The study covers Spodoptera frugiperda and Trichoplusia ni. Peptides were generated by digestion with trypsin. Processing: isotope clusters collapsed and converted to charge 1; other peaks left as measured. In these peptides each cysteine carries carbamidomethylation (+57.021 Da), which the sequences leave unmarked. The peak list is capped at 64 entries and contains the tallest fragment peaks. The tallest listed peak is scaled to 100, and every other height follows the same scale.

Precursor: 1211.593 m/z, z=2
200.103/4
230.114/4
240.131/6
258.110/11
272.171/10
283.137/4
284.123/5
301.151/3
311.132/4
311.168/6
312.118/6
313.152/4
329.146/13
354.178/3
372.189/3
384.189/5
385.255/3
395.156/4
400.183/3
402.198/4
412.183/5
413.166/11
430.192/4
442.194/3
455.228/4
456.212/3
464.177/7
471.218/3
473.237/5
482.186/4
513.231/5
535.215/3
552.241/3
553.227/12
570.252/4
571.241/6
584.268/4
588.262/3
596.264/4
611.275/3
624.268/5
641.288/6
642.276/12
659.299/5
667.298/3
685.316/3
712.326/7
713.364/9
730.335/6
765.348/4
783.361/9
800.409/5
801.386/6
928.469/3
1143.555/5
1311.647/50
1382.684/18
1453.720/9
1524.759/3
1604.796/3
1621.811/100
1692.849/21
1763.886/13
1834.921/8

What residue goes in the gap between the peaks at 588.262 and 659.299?
The residue mass of alanine (A) is 71.037, which matches the gap of 71.037.

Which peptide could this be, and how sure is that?
QEATSAAAAPAAAPASQQSPACLPR
Certainty: high, 99%

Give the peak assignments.
230.114 -> a2; 258.110 -> b2; 272.171 -> y2; 301.151 -> a3; 311.132 -> b3-H2O; 312.118 -> b3-NH3; 313.152 -> internal-QSP; 329.146 -> b3; 384.189 -> internal-PASQ; 385.255 -> y3; 402.198 -> a4; 412.183 -> b4-H2O; 413.166 -> b4-NH3; 430.192 -> b4; 570.252 -> b6-H2O; 571.241 -> b6-NH3; 588.262 -> b6; 641.288 -> b7-H2O; 642.276 -> b7-NH3; 659.299 -> b7; 712.326 -> b8-H2O; 730.335 -> b8; 783.361 -> b9-H2O; 800.409 -> y7; 928.469 -> y8; 1143.555 -> y10; 1311.647 -> y12; 1382.684 -> y13; 1453.720 -> y14; 1524.759 -> y15; 1621.811 -> y16; 1692.849 -> y17; 1763.886 -> y18; 1834.921 -> y19

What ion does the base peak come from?
You are looking at y16 at m/z 1621.811, which corresponds to the last 16 residues (PAAAPASQQSPACLPR), charge 1+.

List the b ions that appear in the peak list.
b2, b3, b4, b6, b7 and b8.

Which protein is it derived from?
SFRICE_004825 (SFRICE_004825, A0A2H1W4K0, Spodoptera frugiperda), residues 180 to 204; number of other genes with the same peptide: 1.